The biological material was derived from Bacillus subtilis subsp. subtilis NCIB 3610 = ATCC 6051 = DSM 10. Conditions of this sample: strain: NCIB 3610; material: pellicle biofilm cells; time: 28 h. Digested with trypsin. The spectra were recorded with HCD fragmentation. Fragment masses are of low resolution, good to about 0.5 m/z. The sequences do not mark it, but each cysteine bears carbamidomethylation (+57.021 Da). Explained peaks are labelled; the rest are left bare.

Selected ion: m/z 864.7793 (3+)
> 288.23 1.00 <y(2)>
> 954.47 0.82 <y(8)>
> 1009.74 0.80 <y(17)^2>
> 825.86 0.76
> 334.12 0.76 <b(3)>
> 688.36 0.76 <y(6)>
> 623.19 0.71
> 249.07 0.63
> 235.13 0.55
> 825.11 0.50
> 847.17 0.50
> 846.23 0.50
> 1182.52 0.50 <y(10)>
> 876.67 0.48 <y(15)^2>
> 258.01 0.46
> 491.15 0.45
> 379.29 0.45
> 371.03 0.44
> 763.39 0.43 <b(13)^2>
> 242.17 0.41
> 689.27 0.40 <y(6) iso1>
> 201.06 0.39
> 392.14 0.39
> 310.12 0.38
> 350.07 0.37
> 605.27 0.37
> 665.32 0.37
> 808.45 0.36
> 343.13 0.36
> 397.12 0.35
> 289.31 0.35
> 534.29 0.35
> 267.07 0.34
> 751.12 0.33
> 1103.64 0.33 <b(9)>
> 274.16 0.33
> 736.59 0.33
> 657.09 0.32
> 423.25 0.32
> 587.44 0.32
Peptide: VAYLQHEYVLGHDIEHSLAELR, high, 99%
Modified residues: none | Formula: C117H178N32O35 | Error: +1.1 ppm | Bond coverage: 9 of 21 | Source protein: Uncharacterized HTH-type transcriptional regulator YdfL (ydfL, P96690) | Species: Bacillus subtilis | Order taken from the database: V1-Y3, L4-Q5, H6-E7, Y8-V9, L10-H12, E15-H16, S17-E20, L21-R22